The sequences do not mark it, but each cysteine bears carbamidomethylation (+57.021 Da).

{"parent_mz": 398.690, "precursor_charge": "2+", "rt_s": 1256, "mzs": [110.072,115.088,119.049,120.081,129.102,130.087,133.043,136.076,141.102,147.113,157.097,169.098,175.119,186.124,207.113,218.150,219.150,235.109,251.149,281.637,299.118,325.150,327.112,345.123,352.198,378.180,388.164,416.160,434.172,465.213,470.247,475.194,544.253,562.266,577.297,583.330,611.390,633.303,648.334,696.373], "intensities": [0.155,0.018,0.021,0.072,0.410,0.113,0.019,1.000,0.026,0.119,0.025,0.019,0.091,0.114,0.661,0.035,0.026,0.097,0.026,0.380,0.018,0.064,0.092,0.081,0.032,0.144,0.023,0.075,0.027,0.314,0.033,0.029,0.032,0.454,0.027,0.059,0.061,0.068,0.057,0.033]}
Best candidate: YAPSCAK [fairly high]
Chemical formula: C34H53N9O11S
Monoisotopic mass: 795.3585 Da
Intensity explained: 80%
Backbone bonds with an ion: 6 of 6
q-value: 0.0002
Source protein: PDZ and LIM domain protein 7 (PDLIM7, Q9NR12)
Residues: 337-343
Species: Homo sapiens
Measured neutral mass: 795.365 Da
Ions assigned: 147.113 y1; 218.150 y2; 378.180 y3; 465.213 y4; 562.266 y5; 281.637 y5++; 633.303 y6; 235.109 b2; 129.102 y1-H2O; 130.087 y1-NH3; 544.253 y5-H2O; 207.113 a2; 141.102 internal-AP-CO; 169.098 internal-AP; 327.112 internal-PSC-H2O; 345.123 internal-PSC; 416.160 internal-APSC; 133.043 C(cam) immonium; 136.076 Y immonium

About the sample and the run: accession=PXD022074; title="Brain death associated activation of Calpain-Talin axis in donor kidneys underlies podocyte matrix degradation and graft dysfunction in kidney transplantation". The sample analysed here came from Homo sapiens. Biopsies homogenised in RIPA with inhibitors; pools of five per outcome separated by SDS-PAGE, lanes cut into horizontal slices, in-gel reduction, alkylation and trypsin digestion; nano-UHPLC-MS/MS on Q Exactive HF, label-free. Sample conditions: run type: fraction series; material: kidney cortex biopsy, pooled; fraction: gel slice 14. Peptides were produced with trypsin as the protease. The mass spectrometer used for acquisition was Q Exactive HF.